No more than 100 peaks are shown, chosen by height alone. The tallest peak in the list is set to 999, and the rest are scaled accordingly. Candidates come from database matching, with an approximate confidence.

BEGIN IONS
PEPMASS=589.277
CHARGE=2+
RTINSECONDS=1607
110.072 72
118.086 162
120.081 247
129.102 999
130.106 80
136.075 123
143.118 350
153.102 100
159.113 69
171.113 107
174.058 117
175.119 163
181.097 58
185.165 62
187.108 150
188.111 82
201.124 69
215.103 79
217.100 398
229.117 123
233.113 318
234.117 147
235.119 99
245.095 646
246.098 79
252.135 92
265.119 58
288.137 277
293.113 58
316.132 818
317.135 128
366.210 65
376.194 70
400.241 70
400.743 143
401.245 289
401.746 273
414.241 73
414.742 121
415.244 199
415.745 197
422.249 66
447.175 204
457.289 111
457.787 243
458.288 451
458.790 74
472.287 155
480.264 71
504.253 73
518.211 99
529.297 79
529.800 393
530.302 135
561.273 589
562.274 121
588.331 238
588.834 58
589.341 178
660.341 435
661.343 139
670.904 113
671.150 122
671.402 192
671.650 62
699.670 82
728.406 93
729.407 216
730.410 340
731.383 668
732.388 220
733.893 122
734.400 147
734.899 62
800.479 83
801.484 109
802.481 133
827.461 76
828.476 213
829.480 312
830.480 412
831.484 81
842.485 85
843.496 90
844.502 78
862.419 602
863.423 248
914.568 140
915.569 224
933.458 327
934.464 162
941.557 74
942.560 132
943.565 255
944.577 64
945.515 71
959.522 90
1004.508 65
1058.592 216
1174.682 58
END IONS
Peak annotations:
- y1, 175.119
- y4, 376.194
- y6, 504.253
- y7, 561.273
- y8, 660.341
- y9, 731.383
- y10, 862.419
- y11, 933.458
- b1, 174.058
- b2, 245.095
- b3, 316.132
- b4, 447.175
- b5, 518.211
- a2, 217.100
- a3, 288.137
- b2 iso1, 246.098
- b3 iso1, 317.135
- y7 iso1, 562.274
- y8 iso1, 661.343
- y9 iso1, 732.388
- y10 iso1, 863.423
- y11 iso1, 934.464
Candidate peptides:
1. (+42.01)-MAAMAVGGAGGSR 99%
Intensity explained: 35% | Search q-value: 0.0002 | Species: Homo sapiens | Neutral mass: 1176.539 Da

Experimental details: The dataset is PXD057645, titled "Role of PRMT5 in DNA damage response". The sample analysed here came from Homo sapiens. Digestion protease: trypsin. The peptide ions were fragmented by HCD; the mass spectrometer was Orbitrap Exploris 240.